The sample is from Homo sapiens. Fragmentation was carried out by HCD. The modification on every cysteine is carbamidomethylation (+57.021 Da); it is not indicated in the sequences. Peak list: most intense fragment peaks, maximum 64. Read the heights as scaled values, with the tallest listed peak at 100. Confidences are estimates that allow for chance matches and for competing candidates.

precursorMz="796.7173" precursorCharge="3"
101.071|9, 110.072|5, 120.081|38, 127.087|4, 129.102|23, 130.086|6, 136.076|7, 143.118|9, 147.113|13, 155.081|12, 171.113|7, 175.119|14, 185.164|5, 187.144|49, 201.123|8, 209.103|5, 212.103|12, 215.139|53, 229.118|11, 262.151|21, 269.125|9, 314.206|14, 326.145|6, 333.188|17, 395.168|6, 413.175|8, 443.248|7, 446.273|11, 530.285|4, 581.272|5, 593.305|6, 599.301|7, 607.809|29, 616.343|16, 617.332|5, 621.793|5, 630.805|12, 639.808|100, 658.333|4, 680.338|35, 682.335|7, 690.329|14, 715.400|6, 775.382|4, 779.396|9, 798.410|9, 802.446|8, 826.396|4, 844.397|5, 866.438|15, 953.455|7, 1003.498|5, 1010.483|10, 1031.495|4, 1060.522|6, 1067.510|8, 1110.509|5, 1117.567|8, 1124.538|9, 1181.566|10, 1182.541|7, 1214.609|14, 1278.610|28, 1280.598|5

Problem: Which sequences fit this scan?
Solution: TLVESSTSGFTPGGGGSSVSM(ox)IASR
Conf.: very high
Other contenders: none

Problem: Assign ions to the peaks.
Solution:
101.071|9 unassigned, 110.072|5 unassigned, 120.081|38 imm(F), 127.087|4 PG-CO internal, 129.102|23 unassigned, 130.086|6 unassigned, 136.076|7 unassigned, 143.118|9 unassigned, 147.113|13 unassigned, 155.081|12 PG internal, 171.113|7 unassigned, 175.119|14 y1+, 185.164|5 unassigned, 187.144|49 a2+, 201.123|8 VE-CO internal, 209.103|5 unassigned, 212.103|12 PGG internal, 215.139|53 b2+, 229.118|11 VE internal, 262.151|21 y2+, 269.125|9 PGGG internal, 314.206|14 b3+, 326.145|6 PGGGG internal, 333.188|17 y3+, 395.168|6 unassigned, 413.175|8 PGGGGS internal, 443.248|7 b4+, 446.273|11 y4+, 530.285|4 b5+, 581.272|5 unassigned, 593.305|6 y5+, 599.301|7 b6-H2O+, 607.809|29 y14-CH4SO++, 616.343|16 y6-CH4SO+, 617.332|5 unassigned, 621.793|5 unassigned, 630.805|12 y14-H2O++, 639.808|100 y14++, 658.333|4 y15-CH4SO++, 680.338|35 y6+, 682.335|7 unassigned, 690.329|14 y15++, 715.400|6 unassigned, 775.382|4 p-CH4SO+++, 779.396|9 y7+, 798.410|9 unassigned, 802.446|8 y8-CH4SO+, 826.396|4 unassigned, 844.397|5 b9-H2O+, 866.438|15 y8+, 953.455|7 y9+, 1003.498|5 unassigned, 1010.483|10 y10+, 1031.495|4 unassigned, 1060.522|6 unassigned, 1067.510|8 y11+, 1110.509|5 unassigned, 1117.567|8 unassigned, 1124.538|9 y12+, 1181.566|10 y13+, 1182.541|7 unassigned, 1214.609|14 y14-CH4SO+, 1278.610|28 y14+, 1280.598|5 unassigned

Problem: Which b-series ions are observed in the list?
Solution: b2, b3, b4 and b5.

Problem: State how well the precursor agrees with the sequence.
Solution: The theoretical value, m/z 796.7164, yields a relative error of +1.1 ppm.

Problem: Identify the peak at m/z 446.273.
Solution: The peak at m/z 446.273 is y4+: the last 4 residues (IASR), charge 1+.

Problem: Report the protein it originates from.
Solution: Nuclear autoantigenic sperm protein (NASP, P49321), residues 673 to 697.